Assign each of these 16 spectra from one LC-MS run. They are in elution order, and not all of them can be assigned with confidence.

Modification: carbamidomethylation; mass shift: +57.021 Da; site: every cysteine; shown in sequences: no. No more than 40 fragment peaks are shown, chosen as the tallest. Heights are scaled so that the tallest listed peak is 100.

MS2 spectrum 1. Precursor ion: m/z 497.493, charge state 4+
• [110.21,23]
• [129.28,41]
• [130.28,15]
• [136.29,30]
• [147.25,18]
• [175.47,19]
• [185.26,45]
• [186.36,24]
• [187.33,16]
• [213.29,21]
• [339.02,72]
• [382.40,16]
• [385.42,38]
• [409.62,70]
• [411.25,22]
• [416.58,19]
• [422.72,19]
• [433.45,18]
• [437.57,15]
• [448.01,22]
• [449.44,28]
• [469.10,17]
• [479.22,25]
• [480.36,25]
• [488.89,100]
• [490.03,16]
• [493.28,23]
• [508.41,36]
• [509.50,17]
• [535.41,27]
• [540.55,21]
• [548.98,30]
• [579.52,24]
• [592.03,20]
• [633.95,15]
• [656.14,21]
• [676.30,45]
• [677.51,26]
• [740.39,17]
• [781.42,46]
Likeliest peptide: KHNNCM(+15.99)ASHLTPAVYAR picked at isotope +1
Confidence in the match: likely
Alternatives: KHNN(+0.98)CM(+15.99)ASHLTPAVYAR [unlikely]; KHN(+0.98)NCM(+15.99)ASHLTPAVYAR [unlikely]
Neutral mass: 1985.943 Da (M+1 peak)
Assignments for the first candidate:
175.47 → y1
409.62 → y3
508.41 → y4
579.52 → y5
676.30 → y6
339.02 → y6++
480.36 → b8++
548.98 → b9++
656.14 → b11++
110.21 → imm(H)
136.29 → imm(Y)

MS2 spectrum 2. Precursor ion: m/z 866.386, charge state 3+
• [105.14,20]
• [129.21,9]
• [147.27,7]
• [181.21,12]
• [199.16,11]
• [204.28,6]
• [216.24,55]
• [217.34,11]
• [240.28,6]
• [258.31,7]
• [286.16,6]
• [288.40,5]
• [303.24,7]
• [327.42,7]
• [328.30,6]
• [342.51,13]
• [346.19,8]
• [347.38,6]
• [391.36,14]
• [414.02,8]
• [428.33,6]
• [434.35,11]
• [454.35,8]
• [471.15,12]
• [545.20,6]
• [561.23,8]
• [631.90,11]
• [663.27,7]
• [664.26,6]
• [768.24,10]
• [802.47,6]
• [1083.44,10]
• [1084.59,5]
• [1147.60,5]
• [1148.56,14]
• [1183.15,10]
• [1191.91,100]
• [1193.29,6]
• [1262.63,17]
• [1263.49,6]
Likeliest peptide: SQSEEQSEASSEHLEQFTQSAEK picked at isotope +1
Confidence in the match: likely
Neutral mass: 2596.136 Da (M+1 peak)
Assignments:
147.27 → y1
434.35 → y4
1083.44 → y19++
1147.60 → y20++
216.24 → b2
303.24 → b3
561.23 → b5
129.21 → y1-H2O
258.31 → y2-H2O
199.16 → b2-NH3
286.16 → b3-NH3

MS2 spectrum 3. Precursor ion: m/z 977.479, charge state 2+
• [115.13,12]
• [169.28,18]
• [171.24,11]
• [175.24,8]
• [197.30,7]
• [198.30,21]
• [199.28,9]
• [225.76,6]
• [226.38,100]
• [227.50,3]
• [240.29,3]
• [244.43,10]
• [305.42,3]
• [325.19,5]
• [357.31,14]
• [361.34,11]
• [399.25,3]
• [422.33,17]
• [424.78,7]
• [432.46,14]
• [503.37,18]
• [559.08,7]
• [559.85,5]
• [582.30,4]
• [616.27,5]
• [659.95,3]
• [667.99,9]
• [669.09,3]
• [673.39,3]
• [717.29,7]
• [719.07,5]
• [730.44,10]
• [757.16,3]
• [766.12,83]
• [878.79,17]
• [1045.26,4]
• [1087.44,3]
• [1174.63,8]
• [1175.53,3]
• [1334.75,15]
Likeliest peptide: VVPQPVCSN(+0.98)GGQNLAAGER
Confidence in the match: likely
Alternatives: VVPQPVCSNGGQ(+0.98)NLAAGER [unlikely]
The fragments leave the site open.
Neutral mass: 1952.943 Da
Assignments for the first candidate:
175.24 → y1
361.34 → y3
432.46 → y4
730.44 → y7
1174.63 → y12
1334.75 → y13
667.99 → y13++
717.29 → y14++
766.12 → y15++
878.79 → y17++
199.28 → b2
757.16 → y15-H2O++
171.24 → a2
503.37 → y5 or b5-H2O
1175.53 → y12 13C

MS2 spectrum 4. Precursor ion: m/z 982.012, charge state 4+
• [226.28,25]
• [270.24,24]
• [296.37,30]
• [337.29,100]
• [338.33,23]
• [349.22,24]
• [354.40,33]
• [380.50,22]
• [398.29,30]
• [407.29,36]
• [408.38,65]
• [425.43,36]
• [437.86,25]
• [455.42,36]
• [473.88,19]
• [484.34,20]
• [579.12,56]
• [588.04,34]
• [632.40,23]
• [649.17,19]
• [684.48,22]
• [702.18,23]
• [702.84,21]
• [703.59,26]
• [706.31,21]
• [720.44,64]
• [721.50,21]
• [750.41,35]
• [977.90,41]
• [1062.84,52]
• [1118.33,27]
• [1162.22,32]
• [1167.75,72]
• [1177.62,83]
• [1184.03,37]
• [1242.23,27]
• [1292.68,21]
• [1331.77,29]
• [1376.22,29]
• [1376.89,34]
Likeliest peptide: QPQAPPTPQQTPATQTQGLPTQAQATPQHQQ(+0.98)QHLLK
Confidence in the match: unlikely
Alternatives: QPQAPPTPQQTPATQTQGLPTQAQATPQHQQQ(+0.98)HLLK [unlikely]; QPQAPPTPQQTPATQTQGLPTQAQATPQ(+0.98)HQQQHLLK [unlikely]; QPQAPPTPQQTPATQTQGLPTQAQ(+0.98)ATPQHQQQHLLK [unlikely]
The fragments leave the site open.
Neutral mass: 3924.019 Da
Assignments for the first candidate:
1177.62 → y21++
1376.22 → y25++
1167.75 → y32+++
226.28 → b2
354.40 → b3
425.43 → b4
720.44 → b7
1118.33 → y20-H2O++
337.29 → b3-NH3
407.29 → b4-H2O
408.38 → b4-NH3
977.90 → p-H2O++++
721.50 → b7 13C

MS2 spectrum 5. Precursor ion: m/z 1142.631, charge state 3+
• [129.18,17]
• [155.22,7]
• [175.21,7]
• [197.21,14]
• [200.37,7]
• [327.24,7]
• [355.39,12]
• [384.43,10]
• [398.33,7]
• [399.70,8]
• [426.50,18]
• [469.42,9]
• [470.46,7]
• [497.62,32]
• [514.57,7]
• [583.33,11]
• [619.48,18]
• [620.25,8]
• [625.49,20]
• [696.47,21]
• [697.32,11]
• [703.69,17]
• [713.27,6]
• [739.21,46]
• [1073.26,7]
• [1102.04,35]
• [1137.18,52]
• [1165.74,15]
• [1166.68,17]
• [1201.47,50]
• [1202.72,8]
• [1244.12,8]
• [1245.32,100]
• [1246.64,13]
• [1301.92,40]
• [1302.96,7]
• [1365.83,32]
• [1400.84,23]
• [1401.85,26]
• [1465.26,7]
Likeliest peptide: KILAAQAQLSAQGGAQPSVEAPAPPRPTATQ(+0.98)LTR
Confidence in the match: unlikely
Alternatives: KILAAQAQLSAQGGAQPSVEAPAPPRPTATQLTR picked at isotope +1 [unlikely]; KILAAQAQLSAQGGAQ(+0.98)PSVEAPAPPRPTATQLTR [unlikely]; KILAAQAQLSAQ(+0.98)GGAQPSVEAPAPPRPTATQLTR [unlikely]
Neutral mass: 3424.871 Da
Assignments for the first candidate:
175.21 → y1
619.48 → y5
1102.04 → y22++
1201.47 → y24++
1245.32 → y25++
1301.92 → y26++
1365.83 → y27++
1465.26 → y29++
355.39 → b3
426.50 → b4
497.62 → b5
625.49 → b6
696.47 → b7
327.24 → a3
398.33 → a4
469.42 → b9++ or a5
697.32 → b7 13C

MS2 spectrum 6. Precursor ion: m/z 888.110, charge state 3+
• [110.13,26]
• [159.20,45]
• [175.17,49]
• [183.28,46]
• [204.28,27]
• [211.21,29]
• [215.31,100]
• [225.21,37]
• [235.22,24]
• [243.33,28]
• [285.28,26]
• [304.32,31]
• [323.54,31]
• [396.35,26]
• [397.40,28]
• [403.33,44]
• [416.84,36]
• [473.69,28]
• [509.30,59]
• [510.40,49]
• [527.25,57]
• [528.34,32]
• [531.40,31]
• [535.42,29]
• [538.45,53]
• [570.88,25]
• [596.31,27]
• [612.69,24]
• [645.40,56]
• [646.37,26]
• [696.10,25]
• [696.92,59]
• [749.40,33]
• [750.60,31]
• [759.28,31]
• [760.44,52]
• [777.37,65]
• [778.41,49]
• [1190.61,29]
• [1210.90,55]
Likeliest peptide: EIGNLLHPSVPISNDEDADNKVER picked at isotope +1
Confidence in the match: likely
Alternatives: EIGNLLHPSVPISN(+0.98)DEDADNKVER [unlikely]
Neutral mass: 2661.308 Da (M+1 peak)
Assignments for the first candidate:
175.17 → y1
304.32 → y2
403.33 → y3
531.40 → y4
645.40 → y5
760.44 → y6
473.69 → y8++
538.45 → y9++
1190.61 → y10
696.10 → y12++
243.33 → b2
527.25 → b5
777.37 → b7
225.21 → b2-H2O
396.35 → b4-H2O
509.30 → b5-H2O
215.31 → a2
110.13 → imm(H)
646.37 → y5 13C

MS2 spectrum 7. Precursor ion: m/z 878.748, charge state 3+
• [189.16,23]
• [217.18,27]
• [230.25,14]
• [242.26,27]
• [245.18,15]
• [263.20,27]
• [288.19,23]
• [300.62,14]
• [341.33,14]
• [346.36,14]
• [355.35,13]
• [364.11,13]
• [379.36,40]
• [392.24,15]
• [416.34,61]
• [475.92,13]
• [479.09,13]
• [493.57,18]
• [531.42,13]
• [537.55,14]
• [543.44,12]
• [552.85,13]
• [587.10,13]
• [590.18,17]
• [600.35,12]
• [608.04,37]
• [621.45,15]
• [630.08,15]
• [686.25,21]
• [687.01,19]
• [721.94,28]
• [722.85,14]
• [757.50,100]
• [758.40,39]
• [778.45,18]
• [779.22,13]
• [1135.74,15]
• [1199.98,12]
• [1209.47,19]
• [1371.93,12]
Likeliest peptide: SEM(+15.99)DETQIQLAGDDVDLPEDLRK picked at isotope +1
Confidence in the match: likely
Alternatives: SEM(+15.99)DETQIQ(+0.98)LAGDDVDLPEDLRK [unlikely]; SEM(+15.99)DETQ(+0.98)IQLAGDDVDLPEDLRK [unlikely]
Neutral mass: 2633.222 Da (M+1 peak)
Assignments for the first candidate:
416.34 → y3
531.42 → y4
757.50 → y6
379.36 → y6++
493.57 → y8++
1371.93 → y12
686.25 → y12++
721.94 → y13++
778.45 → y14++
1135.74 → y20++
1209.47 → y21++
217.18 → b2
364.11 → b3
479.09 → b4
608.04 → b5
355.35 → b6++
590.18 → b5-H2O
189.16 → a2
758.40 → y6 13C

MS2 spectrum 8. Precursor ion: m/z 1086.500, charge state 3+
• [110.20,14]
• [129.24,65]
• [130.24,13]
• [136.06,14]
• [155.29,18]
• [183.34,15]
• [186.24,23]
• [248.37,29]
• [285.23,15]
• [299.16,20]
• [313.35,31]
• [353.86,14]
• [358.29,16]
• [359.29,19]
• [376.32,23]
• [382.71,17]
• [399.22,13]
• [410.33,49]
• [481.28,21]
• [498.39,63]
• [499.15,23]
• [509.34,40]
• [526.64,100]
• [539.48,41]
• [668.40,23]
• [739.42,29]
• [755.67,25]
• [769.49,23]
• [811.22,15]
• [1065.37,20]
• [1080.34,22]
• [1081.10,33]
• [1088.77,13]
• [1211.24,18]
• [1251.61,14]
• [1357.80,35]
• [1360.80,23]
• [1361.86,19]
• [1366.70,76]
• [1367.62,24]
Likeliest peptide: KIANVPNTEEDEHFCDFVDNLTEYQTK picked at isotope +1
Confidence in the match: likely
Alternatives: KIANVPNTEEDEHFCDFVDN(+0.98)LTEYQTK [unlikely]
Either deamidation, or the instrument picked a heavier isotope.
Neutral mass: 3256.478 Da (M+1 peak)
Assignments for the first candidate:
248.37 → y2
376.32 → y3
539.48 → y4
668.40 → y5
769.49 → y6
1357.80 → y11
1081.10 → y17++
313.35 → b3
526.64 → b5
739.42 → b13++
129.24 → y1-H2O
358.29 → y3-H2O
359.29 → y3-NH3
1251.61 → y20-H2O++
410.33 → b4-NH3
509.34 → b5-NH3
1080.34 → p-H2O+++
110.20 → imm(H)
136.06 → imm(Y)

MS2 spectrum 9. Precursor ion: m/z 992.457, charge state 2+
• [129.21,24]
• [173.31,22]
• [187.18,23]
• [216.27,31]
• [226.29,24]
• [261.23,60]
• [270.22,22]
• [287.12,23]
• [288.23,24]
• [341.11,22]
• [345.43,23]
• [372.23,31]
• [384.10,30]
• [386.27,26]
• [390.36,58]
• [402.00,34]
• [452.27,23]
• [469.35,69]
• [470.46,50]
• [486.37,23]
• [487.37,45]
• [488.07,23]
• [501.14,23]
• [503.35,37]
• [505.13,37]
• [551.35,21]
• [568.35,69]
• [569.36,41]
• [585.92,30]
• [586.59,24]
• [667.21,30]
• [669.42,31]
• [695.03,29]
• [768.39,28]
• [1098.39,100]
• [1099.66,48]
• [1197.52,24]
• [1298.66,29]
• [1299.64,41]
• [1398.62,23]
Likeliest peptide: ENSKQVESKSN(+0.98)EHDHSK
Confidence in the match: unlikely
Neutral mass: 1982.899 Da
Assignments:
486.37 → y4
1298.66 → y11
129.21 → y1-H2O
226.29 → b2-H2O
669.42 → b6-NH3
216.27 → a2

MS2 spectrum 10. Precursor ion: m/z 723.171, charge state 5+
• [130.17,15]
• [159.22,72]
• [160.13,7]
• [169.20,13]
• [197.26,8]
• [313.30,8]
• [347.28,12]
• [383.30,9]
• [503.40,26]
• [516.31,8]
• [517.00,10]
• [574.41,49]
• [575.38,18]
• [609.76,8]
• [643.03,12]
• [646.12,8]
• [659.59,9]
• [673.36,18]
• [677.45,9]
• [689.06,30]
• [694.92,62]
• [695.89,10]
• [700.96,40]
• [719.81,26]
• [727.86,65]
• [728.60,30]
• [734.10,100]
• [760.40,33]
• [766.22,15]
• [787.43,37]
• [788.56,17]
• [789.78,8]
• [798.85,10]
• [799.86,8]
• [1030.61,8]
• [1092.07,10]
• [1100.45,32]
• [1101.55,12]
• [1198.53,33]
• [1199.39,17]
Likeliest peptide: LGVHALSCHGWVLGEHGDSSVPVWSGVNVAGVSLK picked at isotope +1
Confidence in the match: possible
Neutral mass: 3610.819 Da (M+1 peak)
Assignments:
347.28 → y3
503.40 → y5
574.41 → y6
673.36 → y7
787.43 → y8
1030.61 → y11
727.86 → y22+++
798.85 → y24+++
517.00 → b10++
609.76 → b11++
659.59 → b12++
643.03 → b18+++
700.96 → b20+++
1100.45 → b21++
734.10 → b21+++
766.22 → b22+++
1198.53 → b23++
130.17 → y1-NH3
719.81 → p-H2O^5
159.22 → imm(W)
575.38 → y6 13C
788.56 → y8 13C

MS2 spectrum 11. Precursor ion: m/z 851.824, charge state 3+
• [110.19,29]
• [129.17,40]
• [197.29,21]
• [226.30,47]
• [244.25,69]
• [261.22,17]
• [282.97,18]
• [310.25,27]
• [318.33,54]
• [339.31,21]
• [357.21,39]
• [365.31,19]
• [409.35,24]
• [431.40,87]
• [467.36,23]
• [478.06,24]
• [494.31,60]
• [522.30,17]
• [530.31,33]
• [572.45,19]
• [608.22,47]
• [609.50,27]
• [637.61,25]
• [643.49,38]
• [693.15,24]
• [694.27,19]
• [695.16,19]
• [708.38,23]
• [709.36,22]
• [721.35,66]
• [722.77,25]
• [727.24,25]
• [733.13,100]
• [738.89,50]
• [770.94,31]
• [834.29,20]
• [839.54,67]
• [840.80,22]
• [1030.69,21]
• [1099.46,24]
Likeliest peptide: NELHNLLDKPQLQ(+0.98)GIPVLVLGNK
Confidence in the match: possible
Alternatives: NELHNLLDKPQLQGIPVLVLGNK picked at isotope +1 [unlikely]; NELHNLLDKPQ(+0.98)LQGIPVLVLGNK [unlikely]
Neutral mass: 2552.450 Da
Assignments for the first candidate:
261.22 → y2
318.33 → y3
431.40 → y4
530.31 → y5
643.49 → y6
839.54 → y8
738.89 → y14++
1030.69 → y19++
1099.46 → y20++
733.13 → y20+++
770.94 → y21+++
244.25 → b2
357.21 → b3
494.31 → b4
608.22 → b5
721.35 → b6
834.29 → b7
708.38 → b12++
572.45 → b15+++
129.17 → y1-H2O
339.31 → b3-H2O
110.19 → imm(H)

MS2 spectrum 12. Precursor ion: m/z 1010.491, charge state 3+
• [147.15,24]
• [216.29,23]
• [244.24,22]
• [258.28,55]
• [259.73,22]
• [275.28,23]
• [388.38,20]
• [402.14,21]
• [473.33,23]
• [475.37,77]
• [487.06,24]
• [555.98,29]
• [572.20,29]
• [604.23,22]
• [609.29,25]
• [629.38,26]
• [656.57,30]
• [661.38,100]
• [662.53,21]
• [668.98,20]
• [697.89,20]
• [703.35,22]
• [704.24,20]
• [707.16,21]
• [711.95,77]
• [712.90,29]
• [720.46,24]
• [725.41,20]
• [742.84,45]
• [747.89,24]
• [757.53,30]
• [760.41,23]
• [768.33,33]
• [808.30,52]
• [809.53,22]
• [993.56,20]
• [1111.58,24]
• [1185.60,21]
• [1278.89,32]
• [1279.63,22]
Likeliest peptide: SGLSQVNQHDIDQLQ(+0.98)SDAVNAFGESLQK
Confidence in the match: unlikely
Alternatives: SGLSQVNQHDIDQLQSDAVNAFGESLQK picked at isotope +1 [unlikely]; SGLSQVNQHDIDQLQSDAVN(+0.98)AFGESLQK [unlikely]
Neutral mass: 3028.451 Da
Assignments for the first candidate:
147.15 → y1
275.28 → y2
388.38 → y3
475.37 → y4
661.38 → y6
808.30 → y7
993.56 → y9
747.89 → y14++
258.28 → b3
473.33 → b5
711.95 → b13++
768.33 → b14++
1111.58 → b21++
662.53 → y6 13C

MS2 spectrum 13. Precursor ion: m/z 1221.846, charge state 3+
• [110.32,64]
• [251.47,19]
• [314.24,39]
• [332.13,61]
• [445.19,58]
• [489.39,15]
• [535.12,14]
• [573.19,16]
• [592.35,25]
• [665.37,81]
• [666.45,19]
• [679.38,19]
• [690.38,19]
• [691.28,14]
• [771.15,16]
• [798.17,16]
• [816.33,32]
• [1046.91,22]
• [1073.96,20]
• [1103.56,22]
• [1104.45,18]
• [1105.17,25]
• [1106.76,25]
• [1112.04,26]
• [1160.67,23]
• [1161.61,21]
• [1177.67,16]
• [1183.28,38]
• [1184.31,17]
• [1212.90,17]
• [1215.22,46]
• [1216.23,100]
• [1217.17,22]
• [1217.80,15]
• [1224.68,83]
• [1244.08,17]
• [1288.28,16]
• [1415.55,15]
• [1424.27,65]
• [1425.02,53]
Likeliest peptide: DTDLFSHPTYCCVCAQHILQ(+0.98)GAFCDCCGLR picked at isotope +1
Confidence in the match: possible
Alternatives: DTDLFSHPTYCCVCAQHILQGAFCDCCGLR picked at isotope +2 [unlikely]; DTDLFSHPTYCCVCAQ(+0.98)HILQGAFCDCCGLR picked at isotope +1 [unlikely]
Either deamidation, or the instrument picked a heavier isotope.
Neutral mass: 3662.516 Da (M+1 peak)
Assignments for the first candidate:
665.37 → y5
1424.27 → y23++
1183.28 → y29+++
332.13 → b3
445.19 → b4
592.35 → b5
679.38 → b6
816.33 → b7
1177.67 → b10
1046.91 → b17++
1103.56 → b18++
1224.68 → b20++
314.24 → b3-H2O
1415.55 → y23-NH3++ or y23-H2O++
110.32 → imm(H)
666.45 → y5 13C

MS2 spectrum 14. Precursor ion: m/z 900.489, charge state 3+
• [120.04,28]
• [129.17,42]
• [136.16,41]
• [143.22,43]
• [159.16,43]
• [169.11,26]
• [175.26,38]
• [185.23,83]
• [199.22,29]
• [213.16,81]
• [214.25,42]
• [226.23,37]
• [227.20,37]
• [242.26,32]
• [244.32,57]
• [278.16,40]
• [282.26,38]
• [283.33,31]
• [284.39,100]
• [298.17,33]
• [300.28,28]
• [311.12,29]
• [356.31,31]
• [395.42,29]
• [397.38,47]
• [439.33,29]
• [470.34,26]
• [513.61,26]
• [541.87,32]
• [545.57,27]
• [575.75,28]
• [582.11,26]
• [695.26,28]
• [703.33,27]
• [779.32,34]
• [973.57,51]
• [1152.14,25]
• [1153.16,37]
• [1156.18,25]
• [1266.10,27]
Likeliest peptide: VLALLDKPPFLTQLHSCFQTVDR picked at isotope +1
Confidence in the match: possible
Neutral mass: 2698.445 Da (M+1 peak)
Assignments:
175.26 → y1
575.75 → y9++
973.57 → y16++
213.16 → b2
284.39 → b3
397.38 → b4
199.22 → b4++
185.23 → a2
120.04 → imm(F)

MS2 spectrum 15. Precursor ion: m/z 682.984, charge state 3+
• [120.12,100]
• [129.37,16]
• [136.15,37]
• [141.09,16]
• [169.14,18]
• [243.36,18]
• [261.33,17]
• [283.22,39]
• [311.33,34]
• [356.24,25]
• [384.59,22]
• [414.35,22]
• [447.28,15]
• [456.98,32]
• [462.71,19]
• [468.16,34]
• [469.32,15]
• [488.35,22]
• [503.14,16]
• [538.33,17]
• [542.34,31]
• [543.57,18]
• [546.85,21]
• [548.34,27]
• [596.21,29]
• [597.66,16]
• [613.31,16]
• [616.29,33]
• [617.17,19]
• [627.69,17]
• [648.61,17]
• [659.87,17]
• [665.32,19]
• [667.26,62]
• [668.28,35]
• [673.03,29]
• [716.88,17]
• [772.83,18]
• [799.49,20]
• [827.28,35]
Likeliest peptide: YFVSEGFELFCAQSFSK picked at isotope +1
Confidence in the match: possible
Neutral mass: 2045.930 Da (M+1 peak)
Assignments:
468.16 → y4
596.21 → y5
667.26 → y6
827.28 → y7
414.35 → y7++
665.32 → b6-H2O
716.88 → b12-H2O++
283.22 → a2
120.12 → imm(F)
136.15 → imm(Y)
668.28 → y6 13C

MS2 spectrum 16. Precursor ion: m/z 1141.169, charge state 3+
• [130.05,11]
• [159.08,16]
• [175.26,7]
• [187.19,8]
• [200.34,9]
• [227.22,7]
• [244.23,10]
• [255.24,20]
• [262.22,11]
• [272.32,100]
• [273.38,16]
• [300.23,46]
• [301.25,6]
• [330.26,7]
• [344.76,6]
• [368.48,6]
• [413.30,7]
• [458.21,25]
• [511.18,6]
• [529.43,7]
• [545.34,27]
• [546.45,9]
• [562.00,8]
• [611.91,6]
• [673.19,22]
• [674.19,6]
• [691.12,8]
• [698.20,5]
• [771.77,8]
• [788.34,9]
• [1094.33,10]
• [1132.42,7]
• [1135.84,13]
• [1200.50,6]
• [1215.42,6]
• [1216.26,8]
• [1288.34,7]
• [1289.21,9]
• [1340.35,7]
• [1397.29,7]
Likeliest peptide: WILDTDTFNEWMNEEDYEVSDDKSPVSR picked at isotope +1
Confidence in the match: possible
Alternatives: WILDTDTFNEWMN(+0.98)EEDYEVSDDKSPVSR [unlikely]; WILDTDTFN(+0.98)EWMNEEDYEVSDDKSPVSR [unlikely]
Neutral mass: 3420.485 Da (M+1 peak)
Assignments for the first candidate:
175.26 → y1
262.22 → y2
458.21 → y4
545.34 → y5
673.19 → y6
788.34 → y7
1288.34 → y21++
300.23 → b2
413.30 → b3
1216.26 → b19++
244.23 → y2-H2O
1200.50 → y11-H2O
272.32 → a2
159.08 → imm(W)
546.45 → y5 13C
674.19 → y6 13C

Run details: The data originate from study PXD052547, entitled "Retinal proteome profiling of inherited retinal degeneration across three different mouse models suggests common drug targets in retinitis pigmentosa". Biological source: Mus musculus. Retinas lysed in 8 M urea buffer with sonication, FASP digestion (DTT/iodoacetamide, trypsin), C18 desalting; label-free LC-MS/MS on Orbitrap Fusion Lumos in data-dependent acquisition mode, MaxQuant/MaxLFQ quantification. Conditions of this sample: material: retina; genotype: RhoP23H/WT heterozygous; health: retinitis pigmentosa model (autosomal dominant). Cleaved with trypsin. The measurements used Orbitrap Fusion Lumos as the mass spectrometer and HCD for fragmentation. Expect fragment mass errors of up to 0.5 m/z.